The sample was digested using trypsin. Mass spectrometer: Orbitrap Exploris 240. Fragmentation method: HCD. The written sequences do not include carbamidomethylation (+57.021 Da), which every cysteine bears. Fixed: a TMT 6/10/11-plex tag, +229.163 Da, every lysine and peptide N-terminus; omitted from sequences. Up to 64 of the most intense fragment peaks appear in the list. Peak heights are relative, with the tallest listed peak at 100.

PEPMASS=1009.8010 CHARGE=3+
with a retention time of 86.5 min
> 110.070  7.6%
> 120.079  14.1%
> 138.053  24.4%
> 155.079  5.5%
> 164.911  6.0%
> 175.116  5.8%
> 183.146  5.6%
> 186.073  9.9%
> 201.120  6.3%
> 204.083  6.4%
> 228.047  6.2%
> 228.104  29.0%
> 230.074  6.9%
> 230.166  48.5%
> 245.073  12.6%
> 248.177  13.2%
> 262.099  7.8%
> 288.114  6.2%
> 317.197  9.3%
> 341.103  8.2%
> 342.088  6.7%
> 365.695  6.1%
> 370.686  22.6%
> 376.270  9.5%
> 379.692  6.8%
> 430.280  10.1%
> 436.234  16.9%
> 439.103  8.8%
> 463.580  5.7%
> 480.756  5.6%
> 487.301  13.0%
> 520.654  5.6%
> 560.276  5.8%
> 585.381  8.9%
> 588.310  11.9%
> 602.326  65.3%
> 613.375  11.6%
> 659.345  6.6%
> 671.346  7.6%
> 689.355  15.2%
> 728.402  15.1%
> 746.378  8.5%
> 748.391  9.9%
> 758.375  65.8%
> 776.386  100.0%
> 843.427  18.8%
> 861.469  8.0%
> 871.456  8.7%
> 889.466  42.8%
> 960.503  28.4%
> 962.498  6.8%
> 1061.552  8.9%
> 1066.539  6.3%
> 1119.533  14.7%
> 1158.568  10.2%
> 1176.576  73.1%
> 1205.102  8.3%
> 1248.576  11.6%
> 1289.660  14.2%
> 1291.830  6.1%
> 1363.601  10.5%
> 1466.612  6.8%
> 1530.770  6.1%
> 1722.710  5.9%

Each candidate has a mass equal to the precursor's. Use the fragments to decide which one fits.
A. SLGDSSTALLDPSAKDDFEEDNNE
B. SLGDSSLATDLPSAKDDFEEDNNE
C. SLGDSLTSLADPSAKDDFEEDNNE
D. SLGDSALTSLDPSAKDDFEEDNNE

B
Count the b and y ions that match: 10 for A, 13 for B, 8 for C and 9 for D.

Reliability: 99%
Peak identities: 120.079 -> immonium F | 201.120 -> int. SL | 230.074 -> int. DN | 230.166 -> tag ion | 245.073 -> y2-NH3 | 262.099 -> y2 | 288.114 -> int. ATD | 317.197 -> b1 | 430.280 -> b2 | 487.301 -> b3 | 588.310 -> int. KDD | 602.326 -> b4 | 613.375 -> int. PSAK | 659.345 -> int. AKDD | 671.346 -> b5-H2O | 689.355 -> b5 | 728.402 -> int. PSAKD | 748.391 -> a6 | 758.375 -> b6-H2O | 776.386 -> b6 | 843.427 -> int. PSAKDD | 861.469 -> a7 | 871.456 -> b7-H2O | 889.466 -> b7 | 960.503 -> b8 | 1061.552 -> b9 | 1066.539 -> b17^2 | 1158.568 -> b10-H2O | 1176.576 -> b10 | 1289.660 -> b11